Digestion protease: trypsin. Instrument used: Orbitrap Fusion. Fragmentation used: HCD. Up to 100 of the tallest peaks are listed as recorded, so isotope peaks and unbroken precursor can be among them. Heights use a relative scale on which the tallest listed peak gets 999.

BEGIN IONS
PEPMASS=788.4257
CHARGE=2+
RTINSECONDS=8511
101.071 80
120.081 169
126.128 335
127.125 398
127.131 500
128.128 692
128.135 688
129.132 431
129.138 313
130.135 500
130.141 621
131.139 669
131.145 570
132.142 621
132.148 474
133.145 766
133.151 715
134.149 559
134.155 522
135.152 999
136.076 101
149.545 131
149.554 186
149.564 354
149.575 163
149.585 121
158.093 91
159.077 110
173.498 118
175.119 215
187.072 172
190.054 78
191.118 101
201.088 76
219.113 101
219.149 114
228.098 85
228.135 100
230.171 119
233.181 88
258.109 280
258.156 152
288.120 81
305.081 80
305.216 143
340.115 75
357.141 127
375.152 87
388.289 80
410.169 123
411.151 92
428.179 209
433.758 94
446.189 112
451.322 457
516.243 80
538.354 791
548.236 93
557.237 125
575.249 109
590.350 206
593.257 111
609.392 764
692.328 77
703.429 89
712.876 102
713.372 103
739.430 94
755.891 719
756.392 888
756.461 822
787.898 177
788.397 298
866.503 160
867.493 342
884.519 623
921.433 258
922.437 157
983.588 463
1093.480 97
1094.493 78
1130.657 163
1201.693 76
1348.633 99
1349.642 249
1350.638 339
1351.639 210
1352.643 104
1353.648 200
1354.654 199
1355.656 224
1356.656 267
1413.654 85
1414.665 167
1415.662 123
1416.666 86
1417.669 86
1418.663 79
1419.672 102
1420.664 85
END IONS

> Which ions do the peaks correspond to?
101.071 -> Imm-Q; 120.081 -> Imm-F; 126.128 -> reporter; 127.125 -> reporter; 127.131 -> reporter; 128.128 -> reporter; 128.135 -> reporter; 129.132 -> reporter; 129.138 -> reporter; 130.135 -> reporter; 130.141 -> reporter; 131.139 -> reporter; 131.145 -> reporter; 132.142 -> reporter; 132.148 -> reporter; 133.145 -> reporter; 133.151 -> reporter; 134.149 -> reporter; 134.155 -> reporter; 135.152 -> reporter; 228.098 -> b3-H2O; 258.109 -> internal-GEA; 288.120 -> internal-TGE; 305.216 -> whole tag; 357.141 -> b4-H2O; 375.152 -> b4; 428.179 -> b5-H2O; 446.189 -> b5; 451.322 -> y1; 538.354 -> y2; 575.249 -> b6-H2O; 593.257 -> b6; 609.392 -> y3; 692.328 -> b7; 739.430 -> y4-NH3; 756.461 -> y4; 866.503 -> y5-H2O; 867.493 -> y5-NH3; 884.519 -> y5; 983.588 -> y6; 1130.657 -> y7; 1201.693 -> y8

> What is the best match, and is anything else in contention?
STGEAFVQFASK[TMTpro] 99%

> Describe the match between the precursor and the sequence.
m/z calculated: 788.4205. Resulting error: +6.6 ppm.